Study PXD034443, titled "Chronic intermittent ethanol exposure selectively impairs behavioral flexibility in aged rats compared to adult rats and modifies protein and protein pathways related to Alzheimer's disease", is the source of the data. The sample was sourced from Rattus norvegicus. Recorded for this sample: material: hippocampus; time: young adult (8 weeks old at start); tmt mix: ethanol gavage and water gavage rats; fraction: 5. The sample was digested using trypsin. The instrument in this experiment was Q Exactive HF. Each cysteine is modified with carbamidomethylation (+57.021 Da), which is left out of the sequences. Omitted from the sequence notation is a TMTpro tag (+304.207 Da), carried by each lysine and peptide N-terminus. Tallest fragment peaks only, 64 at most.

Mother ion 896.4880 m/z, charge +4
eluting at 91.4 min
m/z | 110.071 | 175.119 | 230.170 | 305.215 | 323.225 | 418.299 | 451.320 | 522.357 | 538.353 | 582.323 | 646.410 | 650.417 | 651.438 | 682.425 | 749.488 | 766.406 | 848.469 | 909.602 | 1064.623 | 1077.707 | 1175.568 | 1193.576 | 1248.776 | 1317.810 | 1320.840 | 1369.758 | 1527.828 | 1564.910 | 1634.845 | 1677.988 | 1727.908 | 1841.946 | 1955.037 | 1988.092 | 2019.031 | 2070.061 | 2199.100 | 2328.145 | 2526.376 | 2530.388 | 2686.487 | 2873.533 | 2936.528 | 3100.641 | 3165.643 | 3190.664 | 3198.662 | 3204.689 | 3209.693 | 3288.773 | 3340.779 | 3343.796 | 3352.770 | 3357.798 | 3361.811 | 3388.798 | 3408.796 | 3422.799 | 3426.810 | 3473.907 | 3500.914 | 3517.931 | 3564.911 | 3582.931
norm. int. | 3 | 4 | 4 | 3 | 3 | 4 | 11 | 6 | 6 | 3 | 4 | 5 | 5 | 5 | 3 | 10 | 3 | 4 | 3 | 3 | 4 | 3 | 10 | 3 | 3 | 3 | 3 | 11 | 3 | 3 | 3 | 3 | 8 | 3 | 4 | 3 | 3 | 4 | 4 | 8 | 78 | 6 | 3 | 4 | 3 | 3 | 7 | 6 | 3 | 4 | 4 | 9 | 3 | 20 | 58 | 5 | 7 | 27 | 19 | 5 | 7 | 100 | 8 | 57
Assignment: IIDKLEEDINSSM[Oxidation]TNSTAASRPPVTLR (highly likely, 90%)
Precursor mass error: +0.2 ppm | Share of listed intensity explained: 23% | Bond coverage: 8 of 26 | Protein: Poly(rC) binding protein 1 (Pcbp1, A0A8I6AH91) | Measured neutral mass: 3581.923 Da | Residues whose order the peaks leave open: I2-D3, K4-E6, E7-D8, N10-T14, N15-R21, P22-L26
Peak annotations:
175.12  y1
305.22  whole tag
418.30  b1
646.41  b3
682.43  y6
1320.84  b6
1369.76  y13
1564.91  b8
1677.99  b9
1727.91  y17-CH4SO
1841.95  y18-CH4SO
1955.04  y19-CH4SO
2019.03  y19
2070.06  y20-CH4SO
2199.10  y21-CH4SO
2328.15  y22-CH4SO
2873.53  y24-CH4SO
3165.64  y26
3408.80  b26
3582.93  parent